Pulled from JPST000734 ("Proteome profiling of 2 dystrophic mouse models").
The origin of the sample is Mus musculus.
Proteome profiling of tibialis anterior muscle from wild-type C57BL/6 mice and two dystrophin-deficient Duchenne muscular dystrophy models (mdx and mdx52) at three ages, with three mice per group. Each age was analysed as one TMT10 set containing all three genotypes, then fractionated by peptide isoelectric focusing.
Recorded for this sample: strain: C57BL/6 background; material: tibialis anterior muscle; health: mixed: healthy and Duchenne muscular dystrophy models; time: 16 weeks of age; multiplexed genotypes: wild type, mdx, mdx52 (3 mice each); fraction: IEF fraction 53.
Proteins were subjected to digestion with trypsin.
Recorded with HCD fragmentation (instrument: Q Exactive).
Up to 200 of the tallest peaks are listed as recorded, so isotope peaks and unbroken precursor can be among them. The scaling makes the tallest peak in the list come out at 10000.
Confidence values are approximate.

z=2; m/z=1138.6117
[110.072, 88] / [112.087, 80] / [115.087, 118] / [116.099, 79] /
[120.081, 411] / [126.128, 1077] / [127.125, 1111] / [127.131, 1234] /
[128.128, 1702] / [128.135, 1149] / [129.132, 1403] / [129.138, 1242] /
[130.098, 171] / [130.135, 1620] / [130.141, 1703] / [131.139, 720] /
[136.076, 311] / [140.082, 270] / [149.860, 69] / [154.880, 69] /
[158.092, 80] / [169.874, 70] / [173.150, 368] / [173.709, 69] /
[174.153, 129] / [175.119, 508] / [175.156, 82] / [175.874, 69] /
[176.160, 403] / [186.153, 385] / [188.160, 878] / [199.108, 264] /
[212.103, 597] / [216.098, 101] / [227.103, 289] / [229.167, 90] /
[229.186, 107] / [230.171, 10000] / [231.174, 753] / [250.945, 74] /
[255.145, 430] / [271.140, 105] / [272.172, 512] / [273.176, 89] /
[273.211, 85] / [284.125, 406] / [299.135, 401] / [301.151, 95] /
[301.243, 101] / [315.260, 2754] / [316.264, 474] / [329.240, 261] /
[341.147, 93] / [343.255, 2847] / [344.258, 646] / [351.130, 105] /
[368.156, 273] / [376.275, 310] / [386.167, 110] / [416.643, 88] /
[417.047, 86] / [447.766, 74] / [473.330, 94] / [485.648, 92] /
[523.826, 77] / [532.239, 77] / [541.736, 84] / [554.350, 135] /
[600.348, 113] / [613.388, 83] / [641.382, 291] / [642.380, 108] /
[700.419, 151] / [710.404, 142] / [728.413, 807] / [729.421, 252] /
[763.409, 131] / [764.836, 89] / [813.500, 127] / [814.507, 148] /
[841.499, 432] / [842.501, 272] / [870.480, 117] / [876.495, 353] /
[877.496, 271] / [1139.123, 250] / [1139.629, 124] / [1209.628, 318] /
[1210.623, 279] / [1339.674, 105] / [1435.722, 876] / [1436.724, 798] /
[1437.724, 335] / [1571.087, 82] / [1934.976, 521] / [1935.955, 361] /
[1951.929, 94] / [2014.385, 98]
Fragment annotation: y1 +R (175.12), y2 +P (272.17), y5 +SQL (600.35), y6 +Y (763.41), y7 +L (876.50), y10 +GFE (1209.63), y12 +PE (1435.72), b1 +[TMT6plex]-L (343.26), b3 +PN (554.35), b4 +S (641.38), b5 +S (728.41), b6 +L (841.50), y1-NH3 (158.09), y2-NH3 (255.15), b5-H2O (710.40), a1 (315.26), a4 (613.39), a5 (700.42), a6 (813.50), internal-PEG (284.13), internal-PNS (299.14), internal-PNSS (386.17), imm R-NH3 (112.09), imm F (120.08), imm Y (136.08), cleaved tag (230.17), reporter (126.13), reporter (127.13), reporter (127.13), reporter (128.13), reporter (128.14), reporter (129.13), reporter (129.14), reporter (130.14), reporter (130.14), reporter (131.14), cleaved tag 13C (231.17), y2 13C (273.18), a1 13C (316.26), b1 13C (344.26), b4 13C (642.38), b5 13C (729.42), b6 13C (842.50), y7 13C (877.50), y10 13C (1210.62), y12 13C (1436.72), y12 13C2 (1437.72)
Leading candidate: [TMT6plex]-LPNSSLPEGFELYSQLPR [secure, 99%]
Modifications: a TMT 6/10/11-plex tag on the N-terminus | Monoisotopic mass: 2275.2051 Da | Share of listed intensity explained: 82% | Bonds covered: 11 of 17 | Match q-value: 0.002 | From protein: RNA polymerase II-associated protein 1 (Rpap1, Q80TE0) | Location: 1371-1388 | Protein's organism: Mus musculus